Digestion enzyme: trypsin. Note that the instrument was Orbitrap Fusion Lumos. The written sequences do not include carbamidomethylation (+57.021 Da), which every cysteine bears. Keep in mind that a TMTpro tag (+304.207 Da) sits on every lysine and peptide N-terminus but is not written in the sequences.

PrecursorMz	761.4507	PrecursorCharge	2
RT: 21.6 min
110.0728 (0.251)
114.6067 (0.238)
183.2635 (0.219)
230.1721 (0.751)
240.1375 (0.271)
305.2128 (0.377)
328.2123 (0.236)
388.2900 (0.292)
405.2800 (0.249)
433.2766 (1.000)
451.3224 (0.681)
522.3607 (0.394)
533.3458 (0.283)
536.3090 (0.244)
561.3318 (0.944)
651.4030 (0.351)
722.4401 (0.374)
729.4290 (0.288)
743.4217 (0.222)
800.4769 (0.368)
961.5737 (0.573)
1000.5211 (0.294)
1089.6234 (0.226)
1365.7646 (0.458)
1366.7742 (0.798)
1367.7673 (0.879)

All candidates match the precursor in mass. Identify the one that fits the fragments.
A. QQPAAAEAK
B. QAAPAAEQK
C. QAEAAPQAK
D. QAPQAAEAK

The answer is A.

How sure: 99%
Marked peaks: y1 at 451.3224, y2 at 522.3607, y3 at 651.4030, y4 at 722.4401, y7 at 961.5737, y8 at 1089.6234, b1 at 433.2766, b2 at 561.3318, b4 at 729.4290, b5 at 800.4769, b7 at 1000.5211, y8-H2O^2 at 536.3090, a1 at 405.2800, a2 at 533.3458, internal PAA at 240.1375